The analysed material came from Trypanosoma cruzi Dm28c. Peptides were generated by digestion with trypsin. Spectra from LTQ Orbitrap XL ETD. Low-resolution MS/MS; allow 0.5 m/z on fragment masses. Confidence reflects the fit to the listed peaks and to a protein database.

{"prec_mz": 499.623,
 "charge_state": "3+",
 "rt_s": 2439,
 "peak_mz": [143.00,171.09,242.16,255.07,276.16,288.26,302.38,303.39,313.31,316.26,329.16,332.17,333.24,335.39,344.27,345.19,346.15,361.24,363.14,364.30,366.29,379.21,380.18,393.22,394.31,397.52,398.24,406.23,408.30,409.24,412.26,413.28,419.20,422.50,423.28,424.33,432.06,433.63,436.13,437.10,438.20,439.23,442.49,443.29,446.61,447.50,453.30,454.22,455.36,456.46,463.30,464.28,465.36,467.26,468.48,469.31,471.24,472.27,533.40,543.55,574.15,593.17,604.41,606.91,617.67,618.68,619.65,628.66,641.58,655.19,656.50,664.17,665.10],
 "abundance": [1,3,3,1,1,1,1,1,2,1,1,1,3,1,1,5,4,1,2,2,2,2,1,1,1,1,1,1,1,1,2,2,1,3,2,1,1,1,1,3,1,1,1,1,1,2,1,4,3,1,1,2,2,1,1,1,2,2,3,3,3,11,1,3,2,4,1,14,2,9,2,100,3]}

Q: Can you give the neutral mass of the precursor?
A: (m/z − 1.00728) × 3 = 1495.847 Da.

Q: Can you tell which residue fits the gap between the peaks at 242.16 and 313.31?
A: The residue matching the gap of 71.15 is alanine (A), residue mass 71.04.

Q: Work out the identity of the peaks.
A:
ion	m/z
y5	533.40
y9^2+	465.36
y10^2+ +R	543.55
y11^2+ +V	593.17
y12^2+ +A	628.66
y13^2+ +A	664.17
b2 +AV	171.09
b3 +A	242.16
b4 +A	313.31
b9^2+	447.50
b13^2+	618.68
y13-H2O^2+	655.19

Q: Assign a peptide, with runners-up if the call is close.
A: AVAAVRPDLASIASR 99%

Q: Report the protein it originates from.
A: Large ribosomal subunit protein eL28 (O00822), residues 94 to 108; it is shared, with other genes numbering 2.